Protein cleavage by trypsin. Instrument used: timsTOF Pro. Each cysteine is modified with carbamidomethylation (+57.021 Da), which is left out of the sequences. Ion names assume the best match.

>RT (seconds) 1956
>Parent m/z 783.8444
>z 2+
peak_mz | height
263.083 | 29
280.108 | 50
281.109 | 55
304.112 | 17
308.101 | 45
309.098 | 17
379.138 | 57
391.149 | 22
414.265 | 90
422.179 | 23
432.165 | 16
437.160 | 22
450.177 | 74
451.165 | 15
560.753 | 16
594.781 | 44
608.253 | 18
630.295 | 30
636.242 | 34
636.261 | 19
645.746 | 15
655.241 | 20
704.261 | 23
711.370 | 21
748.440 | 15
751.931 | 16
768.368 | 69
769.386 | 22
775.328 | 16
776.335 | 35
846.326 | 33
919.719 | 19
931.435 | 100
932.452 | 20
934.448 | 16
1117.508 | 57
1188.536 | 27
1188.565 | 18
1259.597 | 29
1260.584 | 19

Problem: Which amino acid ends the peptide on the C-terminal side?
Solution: K (lysine).

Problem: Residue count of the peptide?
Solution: The peptide is 13 residues long.

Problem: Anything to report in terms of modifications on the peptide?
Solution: Negative.

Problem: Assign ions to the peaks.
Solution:
- 414.265: y4
- 711.370: y6
- 768.368: y7
- 931.435: y8
- 1117.508: y9
- 1188.565: y10
- 594.781: y10^2
- 1259.597: y11
- 630.295: y11^2
- 308.101: b2
- 379.138: b3
- 450.177: b4
- 636.261: b5
- 432.165: b4-18
- 280.108: a2
- 422.179: a4
- 775.328: precursor-17^2

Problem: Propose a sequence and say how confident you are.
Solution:
#1 CFAAWYGHCPGLK	high